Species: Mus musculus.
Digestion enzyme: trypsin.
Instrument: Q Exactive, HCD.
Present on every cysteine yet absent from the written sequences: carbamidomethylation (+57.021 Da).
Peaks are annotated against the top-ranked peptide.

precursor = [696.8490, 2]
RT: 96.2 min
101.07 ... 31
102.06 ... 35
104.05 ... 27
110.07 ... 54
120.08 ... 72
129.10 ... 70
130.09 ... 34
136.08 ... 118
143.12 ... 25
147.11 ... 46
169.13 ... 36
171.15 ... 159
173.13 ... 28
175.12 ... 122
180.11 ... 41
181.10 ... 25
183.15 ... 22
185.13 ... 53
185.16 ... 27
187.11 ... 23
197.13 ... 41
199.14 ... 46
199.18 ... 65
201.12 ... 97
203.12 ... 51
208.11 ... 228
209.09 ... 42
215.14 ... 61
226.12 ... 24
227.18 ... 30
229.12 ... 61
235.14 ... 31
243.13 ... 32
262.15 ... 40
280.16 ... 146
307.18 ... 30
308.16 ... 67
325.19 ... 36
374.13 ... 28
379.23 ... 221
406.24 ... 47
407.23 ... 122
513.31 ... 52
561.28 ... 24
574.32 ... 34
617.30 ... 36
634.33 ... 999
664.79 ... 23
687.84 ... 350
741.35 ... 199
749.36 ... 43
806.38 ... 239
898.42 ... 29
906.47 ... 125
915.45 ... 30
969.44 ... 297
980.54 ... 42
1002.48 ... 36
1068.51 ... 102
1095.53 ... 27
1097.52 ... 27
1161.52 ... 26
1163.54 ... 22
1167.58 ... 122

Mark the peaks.
634.33 y5+, 687.84 precursor-H2O++, 969.44 y8+, 806.38 y7+, 208.11 b2-H2O+, 741.35 b7-H2O+, 171.15 int. VV-CO, 1167.58 y10+, 407.23 b4-NH3+, 175.12 y1+, 136.08 Imm-Y, 1068.51 y9+, 120.08 Imm-F, 308.16 b3-NH3+, 406.24 b4-H2O+, 199.14 int. VV, 749.36 y6+, 209.09 b2-NH3+, 197.13 int. PV, 262.15 y2+, 169.13 int. PV-CO, 617.30 y5-NH3+, 325.19 b3+, 101.07 a1+, 307.18 b3-H2O+, 226.12 b2+

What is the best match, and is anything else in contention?
* QPVVYGDPFQSR (99%)

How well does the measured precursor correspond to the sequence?
+0.1 ppm, based on a calculated m/z of 696.8490.

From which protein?
Protein bassoon (Bsn, O88737), residues 1752 to 1763.

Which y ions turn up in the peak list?
y1, y2, y5, y6, y7, y8, y9 and y10.

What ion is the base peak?
mz=634.33; ion=y5+; description=the last 5 residues (PFQSR), charge 1+